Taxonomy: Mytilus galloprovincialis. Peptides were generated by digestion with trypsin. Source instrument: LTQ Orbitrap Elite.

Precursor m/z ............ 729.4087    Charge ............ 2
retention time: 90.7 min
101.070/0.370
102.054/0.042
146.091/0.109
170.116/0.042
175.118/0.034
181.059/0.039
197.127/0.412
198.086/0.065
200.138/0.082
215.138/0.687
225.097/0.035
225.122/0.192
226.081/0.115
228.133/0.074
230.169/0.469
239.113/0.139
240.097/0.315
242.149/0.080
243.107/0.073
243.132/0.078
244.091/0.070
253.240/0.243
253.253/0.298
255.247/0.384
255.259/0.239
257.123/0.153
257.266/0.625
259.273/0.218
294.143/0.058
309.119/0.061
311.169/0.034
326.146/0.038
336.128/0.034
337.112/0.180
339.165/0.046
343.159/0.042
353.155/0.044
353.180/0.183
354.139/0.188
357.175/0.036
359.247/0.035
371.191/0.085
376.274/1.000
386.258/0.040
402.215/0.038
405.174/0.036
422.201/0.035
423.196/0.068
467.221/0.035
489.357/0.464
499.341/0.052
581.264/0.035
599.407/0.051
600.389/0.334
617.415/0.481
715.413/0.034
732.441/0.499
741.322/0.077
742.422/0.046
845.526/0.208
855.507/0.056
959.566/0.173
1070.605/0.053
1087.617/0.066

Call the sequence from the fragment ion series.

Precursor m/z 729.4087, charge 2+, neutral mass 1456.803 Da.

y ladder, read from the C-terminal end, beginning with water plus a proton (19.018):
y1 376.274: +357.256 = K(+229.16)
y2 489.357: +113.083 = L/I
y3 617.415: +128.058 = Q
y4 732.441: +115.026 = D
y5 845.526: +113.085 = L/I
y6 959.566: +114.040 = N
y7 1087.617: +128.051 = Q
What is left from the last y ion to MH+: 370.19 = a stretch of undetermined residues

b series (read from the N-terminus; start 1.007, a proton):
b2 243.132: +242.125 = a gap, perhaps E + L/I
b3 371.191: +128.059 = Q

Combined: <gap 242.125>QQNLDQLK[+229.1629]. These steps give only the mass of each gap. L = Leu or Ile.

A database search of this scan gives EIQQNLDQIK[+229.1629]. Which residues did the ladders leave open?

- EI: calculated 242.127, observed 242.125
The peptide's calculated mass is 1456.809 Da.

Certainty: 99%
Annotation: 376.274 y1+, 215.138 a2+, 732.441 y4+, 617.415 y3+, 230.169 whole tag, 489.357 y2+, 101.070 imm. Q, 600.389 y3-NH3+, 845.526 y5+, 225.122 b2-H2O+, 353.180 b3-H2O+, 959.566 y6+, 257.123 internal QQ, 371.191 b3+, 200.138 internal NL-CO, 242.149 internal IQ, 243.132 b2+, 228.133 internal NL, 243.107 internal QN, 244.091 internal DQ, 1087.617 y7+, 1070.605 y7-NH3+, 599.407 y3-H2O+, 102.054 a1+, 343.159 internal NLD, 357.175 internal LDQ, 359.247 y1-NH3+, 715.413 y4-NH3+